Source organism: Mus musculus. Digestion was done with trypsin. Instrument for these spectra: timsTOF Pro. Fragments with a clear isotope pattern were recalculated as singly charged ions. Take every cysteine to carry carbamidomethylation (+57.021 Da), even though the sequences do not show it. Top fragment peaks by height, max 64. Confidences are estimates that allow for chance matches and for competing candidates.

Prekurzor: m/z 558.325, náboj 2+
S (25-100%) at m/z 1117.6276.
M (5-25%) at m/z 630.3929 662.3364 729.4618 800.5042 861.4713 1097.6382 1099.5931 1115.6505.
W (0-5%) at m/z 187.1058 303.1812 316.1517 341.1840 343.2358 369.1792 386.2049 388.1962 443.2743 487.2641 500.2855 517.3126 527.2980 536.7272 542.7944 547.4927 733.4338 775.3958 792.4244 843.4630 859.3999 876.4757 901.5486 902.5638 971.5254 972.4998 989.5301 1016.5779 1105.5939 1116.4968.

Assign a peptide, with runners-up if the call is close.
VDTAVIK[+86.0368]QR
Estimated confidence: 90%
Competing matches: none in contention

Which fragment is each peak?
187.1058: a2+, 303.1812: y2+, 316.1517: b3+, 369.1792: b4-H2O+, 500.2855: y3-NH3+, 517.3126: y3+, 630.3929: y4+, 729.4618: y5+, 800.5042: y6+, 901.5486: y7+, 1016.5779: y8+, 1115.6505: prec+

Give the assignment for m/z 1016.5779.
The annotation at m/z 1016.5779 is y8+, which stands for the last 8 residues (DTAVIKQR), charge 1+.

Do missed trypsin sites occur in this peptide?
No missed sites.

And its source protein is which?
Eukaryotic translation initiation factor 4 gamma 3 (Eif4g3, Q80XI3), residues 1478 to 1486.

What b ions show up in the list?
b3.